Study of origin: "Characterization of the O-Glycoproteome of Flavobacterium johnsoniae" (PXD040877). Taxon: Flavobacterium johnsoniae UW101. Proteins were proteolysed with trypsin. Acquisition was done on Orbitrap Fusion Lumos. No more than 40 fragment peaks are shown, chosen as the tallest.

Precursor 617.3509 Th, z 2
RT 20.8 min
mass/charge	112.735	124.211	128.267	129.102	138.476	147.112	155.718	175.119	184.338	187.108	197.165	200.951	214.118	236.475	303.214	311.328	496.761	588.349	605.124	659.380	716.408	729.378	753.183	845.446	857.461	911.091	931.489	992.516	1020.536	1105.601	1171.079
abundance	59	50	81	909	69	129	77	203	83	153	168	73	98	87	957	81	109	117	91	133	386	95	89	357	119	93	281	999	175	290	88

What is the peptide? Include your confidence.
* KIFEGAAVDKR 99%

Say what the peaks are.
175.119: y1 | 303.214: y2 | 496.761: y9²⁺ | 588.349: y5 | 659.380: y6 | 716.408: y7 | 845.446: y8 | 931.489: b9 | 992.516: y9 | 1105.601: y10

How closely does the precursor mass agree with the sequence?
theoretical_mz=617.3511; error=-0.4 ppm.

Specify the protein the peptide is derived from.
Chalcone/stilbene polyketide synthase family protein (Fjoh_3808, A5FDA2), residues 43 to 53.

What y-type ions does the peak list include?
y1, y2, y5, y6, y7, y8, y9 and y10.

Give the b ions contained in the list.
b9.